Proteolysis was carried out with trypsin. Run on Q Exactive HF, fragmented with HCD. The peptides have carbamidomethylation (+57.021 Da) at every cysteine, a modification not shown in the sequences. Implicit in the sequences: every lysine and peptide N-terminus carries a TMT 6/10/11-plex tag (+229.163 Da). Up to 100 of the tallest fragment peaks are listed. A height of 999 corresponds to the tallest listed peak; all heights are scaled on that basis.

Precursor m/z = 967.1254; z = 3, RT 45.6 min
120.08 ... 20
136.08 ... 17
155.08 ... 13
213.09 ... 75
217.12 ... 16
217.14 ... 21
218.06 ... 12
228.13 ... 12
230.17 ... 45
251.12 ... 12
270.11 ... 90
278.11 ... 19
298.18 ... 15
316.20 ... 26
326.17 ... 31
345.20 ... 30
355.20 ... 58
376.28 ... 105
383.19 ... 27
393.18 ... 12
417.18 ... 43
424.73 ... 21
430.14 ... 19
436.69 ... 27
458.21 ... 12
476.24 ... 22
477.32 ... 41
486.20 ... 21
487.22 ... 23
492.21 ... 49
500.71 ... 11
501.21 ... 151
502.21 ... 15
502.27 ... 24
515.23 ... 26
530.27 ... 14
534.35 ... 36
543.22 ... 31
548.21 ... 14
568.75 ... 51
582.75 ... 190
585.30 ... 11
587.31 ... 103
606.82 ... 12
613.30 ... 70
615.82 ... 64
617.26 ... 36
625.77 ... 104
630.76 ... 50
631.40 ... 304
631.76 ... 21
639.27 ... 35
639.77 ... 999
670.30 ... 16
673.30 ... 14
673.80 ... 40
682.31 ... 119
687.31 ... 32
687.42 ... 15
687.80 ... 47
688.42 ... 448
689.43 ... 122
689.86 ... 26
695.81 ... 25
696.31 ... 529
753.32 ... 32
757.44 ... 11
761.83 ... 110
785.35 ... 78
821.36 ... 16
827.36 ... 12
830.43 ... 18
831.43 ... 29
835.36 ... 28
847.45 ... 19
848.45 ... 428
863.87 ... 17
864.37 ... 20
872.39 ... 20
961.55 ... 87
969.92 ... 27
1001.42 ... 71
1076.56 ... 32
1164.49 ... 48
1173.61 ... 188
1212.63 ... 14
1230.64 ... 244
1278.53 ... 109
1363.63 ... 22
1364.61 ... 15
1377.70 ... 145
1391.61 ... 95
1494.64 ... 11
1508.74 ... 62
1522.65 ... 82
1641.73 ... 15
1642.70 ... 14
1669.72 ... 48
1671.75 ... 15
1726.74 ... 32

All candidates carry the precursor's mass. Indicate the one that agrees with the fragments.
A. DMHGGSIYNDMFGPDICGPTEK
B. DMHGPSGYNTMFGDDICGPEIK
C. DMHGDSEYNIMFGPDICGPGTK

Option C. Series b and y, matched ions: 4 for A, 4 for B and 36 for C.

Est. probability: 99%
Interpreted peaks: 376.28 is y(1), 477.32 is y(2), 534.35 is y(3), 631.40 is y(4), 316.20 is y(4)(2+), 688.42 is y(5), 848.45 is y(6), 424.73 is y(6)(2+), 1076.56 is y(8), 1173.61 is y(9), 587.31 is y(9)(2+), 1230.64 is y(10), 615.82 is y(10)(2+), 1377.70 is y(11), 1508.74 is y(12), 345.20 is b(1), 476.24 is b(2), 613.30 is b(3), 785.35 is b(5), 393.18 is b(5)(2+), 436.69 is b(6)(2+), 1001.42 is b(7), 501.21 is b(7)(2+), 1164.49 is b(8), 582.75 is b(8)(2+), 1278.53 is b(9), 639.77 is b(9)(2+), 1391.61 is b(10), 696.31 is b(10)(2+), 1522.65 is b(11), 761.83 is b(11)(2+), 1669.72 is b(12), 835.36 is b(12)(2+), 1726.74 is b(13), 863.87 is b(13)(2+), 969.92 is b(15)(2+), 831.43 is y(6)-17, 530.27 is y(8)-17(2+), 1212.63 is y(10)-18, 606.82 is y(10)-18(2+), 492.21 is b(7)-18(2+), 630.76 is b(9)-18(2+), 687.31 is b(10)-18(2+), 687.80 is b(10)-17(2+), 753.32 is b(11)-17(2+), 585.30 is a(3), 1363.63 is a(10), 1641.73 is a(12), 155.08 is internal GP, 213.09 is internal PD, 218.06 is internal CG, 228.13 is internal NI, 270.11 is internal GPD, 278.11 is internal YN, 326.17 is internal PDI, 383.19 is internal GPDI, 417.18 is internal FGPD, 486.20 is internal PDIC, 543.22 is internal PDICG, 120.08 is immonium F, 136.08 is immonium Y, 230.17 is tag ion, 864.37 is b(13)(2+) iso1